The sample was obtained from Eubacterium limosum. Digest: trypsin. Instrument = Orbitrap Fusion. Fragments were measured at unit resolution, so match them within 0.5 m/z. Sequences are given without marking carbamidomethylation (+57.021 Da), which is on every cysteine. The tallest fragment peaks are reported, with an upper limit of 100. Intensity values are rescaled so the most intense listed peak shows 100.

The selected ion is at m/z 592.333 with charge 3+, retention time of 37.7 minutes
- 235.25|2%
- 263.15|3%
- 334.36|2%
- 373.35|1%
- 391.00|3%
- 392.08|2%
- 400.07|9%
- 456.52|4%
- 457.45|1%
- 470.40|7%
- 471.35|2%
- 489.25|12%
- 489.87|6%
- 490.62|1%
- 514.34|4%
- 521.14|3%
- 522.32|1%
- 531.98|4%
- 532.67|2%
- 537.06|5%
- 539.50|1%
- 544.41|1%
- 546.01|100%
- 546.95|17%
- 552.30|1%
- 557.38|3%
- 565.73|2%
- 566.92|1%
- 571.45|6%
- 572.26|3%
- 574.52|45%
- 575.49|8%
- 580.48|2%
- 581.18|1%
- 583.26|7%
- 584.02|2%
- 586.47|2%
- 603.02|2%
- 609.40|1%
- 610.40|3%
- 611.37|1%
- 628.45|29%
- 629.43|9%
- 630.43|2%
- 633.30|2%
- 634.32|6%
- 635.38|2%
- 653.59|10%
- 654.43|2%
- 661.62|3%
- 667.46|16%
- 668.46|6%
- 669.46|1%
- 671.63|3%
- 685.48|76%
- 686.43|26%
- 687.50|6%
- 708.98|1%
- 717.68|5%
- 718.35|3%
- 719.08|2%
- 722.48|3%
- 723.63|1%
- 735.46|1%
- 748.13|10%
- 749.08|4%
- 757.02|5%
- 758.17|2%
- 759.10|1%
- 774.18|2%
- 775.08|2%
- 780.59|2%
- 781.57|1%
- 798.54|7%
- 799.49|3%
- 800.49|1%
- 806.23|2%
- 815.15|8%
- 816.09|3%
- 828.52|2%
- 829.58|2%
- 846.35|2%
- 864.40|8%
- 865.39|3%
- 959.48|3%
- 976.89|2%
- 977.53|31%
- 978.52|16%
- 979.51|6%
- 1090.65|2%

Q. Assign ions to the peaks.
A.
y4: 470.40
y6 +GT: 628.45
y7 +G: 685.48
y8 +I: 798.54
y8^2: 400.07
y9^2 +L: 456.52
y14^2: 757.02
b2 +VY: 263.15
b5 +EEL: 634.32
b7 +TE: 864.40
b8 +L: 977.53
b8^2: 489.25
b9^2 +I: 546.01
b10^2 +G: 574.52
b11^2 +G: 603.02
b12^2 +T: 653.59
b15^2 +PLL: 815.15
y6-H2O: 610.40
y7-H2O: 667.46
y14-H2O^2: 748.13
b8-H2O: 959.48
a2: 235.25
y4 M+1: 471.35
y6-H2O M+1: 611.37
y6 M+1: 629.43
b5 M+1: 635.38
y7 M+1: 686.43
y8 M+1: 799.49
b7 M+1: 865.39
b8 M+1: 978.52

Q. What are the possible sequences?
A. VYEELTELIGGTPLLK, 0.99

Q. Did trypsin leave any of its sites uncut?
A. No site was missed.